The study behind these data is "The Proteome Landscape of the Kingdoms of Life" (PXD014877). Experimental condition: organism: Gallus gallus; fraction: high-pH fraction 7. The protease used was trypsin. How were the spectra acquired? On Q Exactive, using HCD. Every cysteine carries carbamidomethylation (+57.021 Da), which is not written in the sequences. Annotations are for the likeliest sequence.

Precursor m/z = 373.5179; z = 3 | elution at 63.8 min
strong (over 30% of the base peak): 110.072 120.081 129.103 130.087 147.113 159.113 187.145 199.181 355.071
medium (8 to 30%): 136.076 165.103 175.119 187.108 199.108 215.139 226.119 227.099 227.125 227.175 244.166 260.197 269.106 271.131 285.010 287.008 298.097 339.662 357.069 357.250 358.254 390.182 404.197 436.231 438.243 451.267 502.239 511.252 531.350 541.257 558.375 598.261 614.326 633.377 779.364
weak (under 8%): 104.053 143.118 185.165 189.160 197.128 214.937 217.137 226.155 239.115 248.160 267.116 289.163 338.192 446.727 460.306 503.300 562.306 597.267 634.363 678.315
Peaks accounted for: y1 = 147.113, imm H = 110.072, y1-H2O = 129.103, y1-NH3 = 130.087, y4 = 541.257, y4^2+ = 271.131, y2 = 244.166, a2 = 199.108, y3 = 404.197, y6^2+ = 390.182, y8-H2O^2+ = 502.239, y5^2+ = 339.662, y6 = 779.364, y8^2+ = 511.252, y5 = 678.315, y2-H2O = 226.155, y7^2+ = 446.727
Best hit: PEITHHCPK [99%]
Bonds covered: 8 of 8
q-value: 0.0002
Neutral mass: 1117.532 Da